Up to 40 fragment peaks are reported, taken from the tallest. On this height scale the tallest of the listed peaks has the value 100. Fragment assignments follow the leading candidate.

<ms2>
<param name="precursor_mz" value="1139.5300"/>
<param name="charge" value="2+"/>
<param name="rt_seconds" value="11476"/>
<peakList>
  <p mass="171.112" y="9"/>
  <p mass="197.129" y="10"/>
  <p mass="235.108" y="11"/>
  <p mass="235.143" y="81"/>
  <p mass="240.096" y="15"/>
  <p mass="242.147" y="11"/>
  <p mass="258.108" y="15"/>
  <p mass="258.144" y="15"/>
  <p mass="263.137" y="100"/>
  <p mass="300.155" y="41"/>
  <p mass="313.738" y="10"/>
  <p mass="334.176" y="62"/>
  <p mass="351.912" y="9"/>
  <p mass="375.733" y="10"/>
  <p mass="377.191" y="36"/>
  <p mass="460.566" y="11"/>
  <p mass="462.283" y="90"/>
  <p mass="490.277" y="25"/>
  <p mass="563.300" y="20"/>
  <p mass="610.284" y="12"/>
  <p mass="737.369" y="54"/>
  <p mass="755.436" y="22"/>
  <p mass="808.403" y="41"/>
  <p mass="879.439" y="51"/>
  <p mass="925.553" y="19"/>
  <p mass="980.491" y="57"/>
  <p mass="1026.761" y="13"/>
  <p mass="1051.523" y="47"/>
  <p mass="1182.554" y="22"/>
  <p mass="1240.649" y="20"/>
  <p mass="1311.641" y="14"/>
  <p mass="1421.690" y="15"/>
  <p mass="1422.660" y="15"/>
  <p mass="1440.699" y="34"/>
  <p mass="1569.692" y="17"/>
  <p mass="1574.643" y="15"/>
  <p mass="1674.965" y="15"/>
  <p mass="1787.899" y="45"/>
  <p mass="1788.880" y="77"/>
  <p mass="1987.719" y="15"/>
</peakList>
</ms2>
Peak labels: 171.112 -> internal VA; 235.143 -> a2+; 240.096 -> internal EQ-H2O; 258.108 -> internal EQ; 258.144 -> y2-H2O+; 263.137 -> b2+; 300.155 -> internal ALD; 334.176 -> b3+; 563.300 -> y5+; 737.369 -> y7+; 808.403 -> y8+; 879.439 -> y9+; 980.491 -> y10+; 1051.523 -> y11+; 1182.554 -> y12+; 1422.660 -> y14-NH3+
Shortlist:
- YVALDFEQEMATAASSSSLEK as its M+1 isotope - 0.45
- YVALDFEQ(+0.98)EMATAASSSSLEK - 0.45
The extra dalton could be deamidation or an isotope peak.
Neutral mass: 2277.045 Da (M+1 peak)

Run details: The sample was obtained from Homo sapiens. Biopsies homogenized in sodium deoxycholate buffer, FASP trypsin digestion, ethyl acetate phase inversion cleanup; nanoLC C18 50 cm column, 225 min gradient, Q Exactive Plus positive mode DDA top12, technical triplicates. Sample conditions: material: colon mucosa biopsy (sigmoid); clinical group: healthy control; method: nanoLC C18, Q Exactive Plus, positive DDA, label-free. Fragmentation by HCD.